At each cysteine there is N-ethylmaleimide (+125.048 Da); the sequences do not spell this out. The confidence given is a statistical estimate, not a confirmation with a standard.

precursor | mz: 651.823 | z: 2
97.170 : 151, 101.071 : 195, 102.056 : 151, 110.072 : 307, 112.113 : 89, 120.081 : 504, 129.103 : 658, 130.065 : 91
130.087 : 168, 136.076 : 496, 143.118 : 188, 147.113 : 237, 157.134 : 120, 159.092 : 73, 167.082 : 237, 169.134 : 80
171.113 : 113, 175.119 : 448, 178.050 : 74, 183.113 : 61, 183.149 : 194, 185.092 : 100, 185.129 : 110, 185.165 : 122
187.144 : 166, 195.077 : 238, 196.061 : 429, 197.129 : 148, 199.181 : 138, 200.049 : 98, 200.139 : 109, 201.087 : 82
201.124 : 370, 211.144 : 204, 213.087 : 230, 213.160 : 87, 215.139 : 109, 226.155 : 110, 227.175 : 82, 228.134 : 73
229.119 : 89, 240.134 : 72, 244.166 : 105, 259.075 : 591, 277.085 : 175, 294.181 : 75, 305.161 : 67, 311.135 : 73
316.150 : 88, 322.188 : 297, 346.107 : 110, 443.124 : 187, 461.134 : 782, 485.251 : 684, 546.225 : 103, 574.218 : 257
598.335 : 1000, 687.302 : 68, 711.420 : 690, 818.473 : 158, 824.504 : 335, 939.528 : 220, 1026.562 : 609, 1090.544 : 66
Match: EM(ox)SDLIIYFR (very strong, 99%)
Modified residues: oxidation on M2
Monoisotopic mass: 1301.6326 Da
Matched intensity: 58%
Backbone bonds with an ion: 8 of 9
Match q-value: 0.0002
Source protein: 1-phosphatidylinositol 4,5-bisphosphate phosphodiesterase gamma (sl, Q9VXH3)
Protein positions: 979-988
Taxon: Drosophila melanogaster
Neutral mass: 1301.631 Da
Order not shown by the fragments: E1-M2
Explained peaks: 175.119 is y1; 322.188 is y2; 485.251 is y3; 598.335 is y4; 711.420 is y5; 824.504 is y6; 939.528 is y7; 1026.562 is y8; 277.085 is b2; 305.161 is y2-NH3; 213.087 is b2-CH4SO; 259.075 is b2-H2O; 346.107 is b3-H2O; 461.134 is b4-H2O; 574.218 is b5-H2O; 687.302 is b6-H2O; 102.056 is a1; 199.181 is int LI-CO; 201.124 is int DL-CO; 227.175 is int LI; 229.119 is int DL; 316.150 is int SDL; 120.081 is imm F; 136.076 is imm Y

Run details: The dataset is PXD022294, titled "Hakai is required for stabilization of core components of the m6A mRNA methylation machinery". Material from Drosophila melanogaster was analysed. Conditions of this sample: strain: S2R+; material: cells; genotype: control knockdown (lacZ dsRNA). Proteolysis was carried out with trypsin. Instrument: Q Exactive Plus; fragmentation: HCD.